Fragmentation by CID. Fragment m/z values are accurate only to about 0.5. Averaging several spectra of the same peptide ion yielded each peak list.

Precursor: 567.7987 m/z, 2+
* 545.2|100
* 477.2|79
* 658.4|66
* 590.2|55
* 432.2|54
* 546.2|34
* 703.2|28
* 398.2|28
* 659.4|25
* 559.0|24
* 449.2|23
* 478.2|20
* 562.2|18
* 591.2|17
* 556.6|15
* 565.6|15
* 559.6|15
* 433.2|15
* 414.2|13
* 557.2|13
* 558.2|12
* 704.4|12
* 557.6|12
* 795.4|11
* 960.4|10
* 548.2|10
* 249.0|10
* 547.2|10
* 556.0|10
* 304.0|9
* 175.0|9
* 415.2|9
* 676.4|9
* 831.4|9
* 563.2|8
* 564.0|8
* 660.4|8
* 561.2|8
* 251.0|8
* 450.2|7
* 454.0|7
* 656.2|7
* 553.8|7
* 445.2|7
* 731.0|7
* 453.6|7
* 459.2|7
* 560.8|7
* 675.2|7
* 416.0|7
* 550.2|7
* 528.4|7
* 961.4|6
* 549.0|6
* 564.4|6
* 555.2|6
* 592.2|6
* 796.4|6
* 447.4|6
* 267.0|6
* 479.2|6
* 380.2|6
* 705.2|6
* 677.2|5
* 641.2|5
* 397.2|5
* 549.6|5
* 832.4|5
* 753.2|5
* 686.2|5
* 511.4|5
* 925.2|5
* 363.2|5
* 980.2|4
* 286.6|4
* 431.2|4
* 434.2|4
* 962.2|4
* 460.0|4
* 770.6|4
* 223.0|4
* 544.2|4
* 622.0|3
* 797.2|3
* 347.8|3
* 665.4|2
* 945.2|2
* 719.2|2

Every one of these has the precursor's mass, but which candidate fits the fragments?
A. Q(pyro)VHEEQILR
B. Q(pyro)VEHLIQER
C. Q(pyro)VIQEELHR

Option B.

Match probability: 99%
Peaks accounted for:
y1	175.0
y2	304.0
y3	432.2
y4	545.2
y5	658.4
y6	795.4
y6²⁺	398.2
b4	477.2
b5	590.2
b6	703.2
b7	831.4
b8	960.4
y3-H2O	414.2
b4-H2O	459.2
b6-NH3	686.2
a4	449.2
a5	562.2
precursor-H2O²⁺	559.0
y3 M+1	433.2
b4 M+1	478.2
y4 M+1	546.2
b5 M+1	591.2
y5 M+1	659.4
y6 M+1	796.4
b7 M+1	832.4
b8 M+1	961.4